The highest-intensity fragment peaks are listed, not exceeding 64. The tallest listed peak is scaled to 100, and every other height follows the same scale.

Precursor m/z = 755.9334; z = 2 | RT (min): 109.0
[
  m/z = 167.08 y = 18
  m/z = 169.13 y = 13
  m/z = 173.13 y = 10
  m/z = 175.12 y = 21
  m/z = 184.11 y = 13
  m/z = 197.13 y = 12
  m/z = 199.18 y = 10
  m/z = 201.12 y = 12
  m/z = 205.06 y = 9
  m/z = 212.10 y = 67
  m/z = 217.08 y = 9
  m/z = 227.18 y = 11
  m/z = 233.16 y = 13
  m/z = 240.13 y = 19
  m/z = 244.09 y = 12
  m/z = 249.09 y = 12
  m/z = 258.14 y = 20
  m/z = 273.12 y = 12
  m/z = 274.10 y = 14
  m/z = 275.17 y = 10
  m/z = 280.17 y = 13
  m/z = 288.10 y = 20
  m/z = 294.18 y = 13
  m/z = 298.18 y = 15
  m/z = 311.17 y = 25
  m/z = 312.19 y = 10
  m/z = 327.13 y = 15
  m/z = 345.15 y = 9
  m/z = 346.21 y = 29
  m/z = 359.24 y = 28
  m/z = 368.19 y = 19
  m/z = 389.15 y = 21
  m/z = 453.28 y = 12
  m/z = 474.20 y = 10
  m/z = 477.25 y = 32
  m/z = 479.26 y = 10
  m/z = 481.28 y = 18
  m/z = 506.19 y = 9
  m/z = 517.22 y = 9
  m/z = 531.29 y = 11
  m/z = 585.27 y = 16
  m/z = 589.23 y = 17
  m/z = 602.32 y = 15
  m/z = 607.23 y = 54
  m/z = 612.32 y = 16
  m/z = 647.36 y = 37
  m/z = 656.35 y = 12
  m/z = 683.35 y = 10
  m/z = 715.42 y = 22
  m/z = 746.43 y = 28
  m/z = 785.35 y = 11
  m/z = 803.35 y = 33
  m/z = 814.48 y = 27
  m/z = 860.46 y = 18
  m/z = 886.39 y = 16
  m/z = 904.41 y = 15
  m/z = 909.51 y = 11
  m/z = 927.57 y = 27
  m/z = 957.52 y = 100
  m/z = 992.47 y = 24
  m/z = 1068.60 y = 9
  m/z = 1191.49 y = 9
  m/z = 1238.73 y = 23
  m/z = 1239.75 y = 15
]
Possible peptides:
* SGQPTLIVLAGN(deam)ALR, 0.98
Modified residues: deamidation on N12
Theoretical neutral mass: 1509.8515 Da
Mass error: +0.5 ppm
Intensity explained: 15%
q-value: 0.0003
Protein's organism: Cupriavidus metallidurans
Precursor neutral mass: 1509.852 Da
Order not fixed by the main ion series: S1-Q3, P4-L6, G11-N12, A13-L14
Ion assignments: 175.12: y1, 359.24: y3, 531.29: y5, 602.32: y6, 715.42: y7, 814.48: y8, 927.57: y9, 1238.73: y12, 273.12: b3

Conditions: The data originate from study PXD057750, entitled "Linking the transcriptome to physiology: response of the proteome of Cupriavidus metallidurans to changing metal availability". Material from Cupriavidus metallidurans CH34 was analysed. Recorded for this sample: medium: Tris-buffered mineral salt medium with sodium gluconate. The proteins underwent trypsin digestion. Acquisition: HCD on Orbitrap Exploris 480.